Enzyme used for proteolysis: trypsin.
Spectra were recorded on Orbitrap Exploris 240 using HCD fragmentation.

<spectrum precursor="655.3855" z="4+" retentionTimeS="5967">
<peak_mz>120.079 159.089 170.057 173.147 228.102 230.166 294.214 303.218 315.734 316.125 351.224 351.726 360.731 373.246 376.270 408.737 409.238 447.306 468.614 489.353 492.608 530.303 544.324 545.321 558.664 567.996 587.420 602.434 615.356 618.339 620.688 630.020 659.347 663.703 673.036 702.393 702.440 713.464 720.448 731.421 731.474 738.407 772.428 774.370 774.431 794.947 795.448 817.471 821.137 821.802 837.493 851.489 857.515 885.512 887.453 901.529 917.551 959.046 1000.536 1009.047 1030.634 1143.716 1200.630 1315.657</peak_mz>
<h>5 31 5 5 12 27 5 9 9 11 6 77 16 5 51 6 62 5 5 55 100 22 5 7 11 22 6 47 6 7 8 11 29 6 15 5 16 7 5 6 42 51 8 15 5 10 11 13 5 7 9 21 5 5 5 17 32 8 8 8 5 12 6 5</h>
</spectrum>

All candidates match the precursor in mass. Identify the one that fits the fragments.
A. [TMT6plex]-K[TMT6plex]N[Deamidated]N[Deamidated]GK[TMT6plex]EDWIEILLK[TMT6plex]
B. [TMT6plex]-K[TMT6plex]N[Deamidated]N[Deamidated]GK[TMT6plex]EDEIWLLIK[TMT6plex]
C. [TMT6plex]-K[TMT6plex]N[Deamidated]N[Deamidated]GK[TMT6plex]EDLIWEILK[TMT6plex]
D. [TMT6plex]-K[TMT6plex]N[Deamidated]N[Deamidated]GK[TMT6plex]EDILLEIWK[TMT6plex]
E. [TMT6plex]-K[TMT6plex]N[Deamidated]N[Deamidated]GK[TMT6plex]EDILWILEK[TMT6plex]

Candidate C, [TMT6plex]-K[TMT6plex]N[Deamidated]N[Deamidated]GK[TMT6plex]EDLIWEILK[TMT6plex]. Matched ions (b and y): 15 for A, 15 for B, 23 for C, 17 for D and 19 for E.

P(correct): 99%
Interpreted peaks: b_7^3 = 492.608; b_2^2 = 351.726; b_3^2 = 409.238; y_2 = 489.353; y_1 = 376.270; b_7^2 = 738.407; y_3 = 602.434; y_4 = 731.474; y_5 = 917.551; immonium W = 159.089; internal N[Deamidated]GK[TMT6plex]E = 659.347; cleaved tag = 230.166; b_8^3 = 530.303; b_9^3 = 567.996; b_9^2 = 851.489; y_11^2 = 901.529; b_2 = 702.440; b_11^3 = 673.036; b_3 = 817.471; y_7 = 1143.716; internal WE = 316.125; b_10^3 = 630.020; b_8^2+i = 795.448; b_8^2 = 794.947; b_11^2 = 1009.047; y_12^2 = 959.046; b_11-17^2 = 1000.536; y_4-18 = 713.464; b_1 = 587.420; y_6 = 1030.634; internal GK[TMT6plex]E = 544.324; b_1^2 = 294.214